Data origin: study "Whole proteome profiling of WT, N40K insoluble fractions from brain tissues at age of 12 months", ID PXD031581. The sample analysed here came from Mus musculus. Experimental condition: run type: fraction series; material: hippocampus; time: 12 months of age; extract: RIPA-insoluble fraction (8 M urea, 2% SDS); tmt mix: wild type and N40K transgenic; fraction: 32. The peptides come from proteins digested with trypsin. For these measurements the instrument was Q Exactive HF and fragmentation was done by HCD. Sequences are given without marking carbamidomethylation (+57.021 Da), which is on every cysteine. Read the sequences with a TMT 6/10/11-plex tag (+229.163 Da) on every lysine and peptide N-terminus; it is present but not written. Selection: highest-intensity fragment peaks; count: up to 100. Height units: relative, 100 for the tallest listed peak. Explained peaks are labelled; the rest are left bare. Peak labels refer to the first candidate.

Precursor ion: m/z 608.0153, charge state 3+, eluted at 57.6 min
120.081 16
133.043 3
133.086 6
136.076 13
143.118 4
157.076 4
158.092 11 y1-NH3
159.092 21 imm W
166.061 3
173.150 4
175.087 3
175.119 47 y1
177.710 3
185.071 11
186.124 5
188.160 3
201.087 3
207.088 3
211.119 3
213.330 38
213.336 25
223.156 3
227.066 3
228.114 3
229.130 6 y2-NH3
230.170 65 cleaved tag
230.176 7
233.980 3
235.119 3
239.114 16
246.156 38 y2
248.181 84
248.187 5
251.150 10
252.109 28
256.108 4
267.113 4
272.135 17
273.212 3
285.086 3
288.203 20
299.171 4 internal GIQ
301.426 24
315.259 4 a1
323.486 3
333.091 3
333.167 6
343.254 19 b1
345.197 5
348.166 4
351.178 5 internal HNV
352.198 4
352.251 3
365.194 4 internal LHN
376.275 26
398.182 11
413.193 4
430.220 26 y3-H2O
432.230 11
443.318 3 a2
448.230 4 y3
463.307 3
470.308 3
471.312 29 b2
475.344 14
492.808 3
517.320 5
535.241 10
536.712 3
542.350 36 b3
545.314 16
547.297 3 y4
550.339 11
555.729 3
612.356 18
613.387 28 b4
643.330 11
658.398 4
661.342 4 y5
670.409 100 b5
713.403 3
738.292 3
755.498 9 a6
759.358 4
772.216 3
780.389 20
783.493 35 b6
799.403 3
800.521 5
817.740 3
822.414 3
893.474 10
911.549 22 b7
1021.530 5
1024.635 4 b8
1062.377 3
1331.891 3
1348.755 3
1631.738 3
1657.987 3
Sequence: LQAAGIQLHNVW(ox)AR - 0.75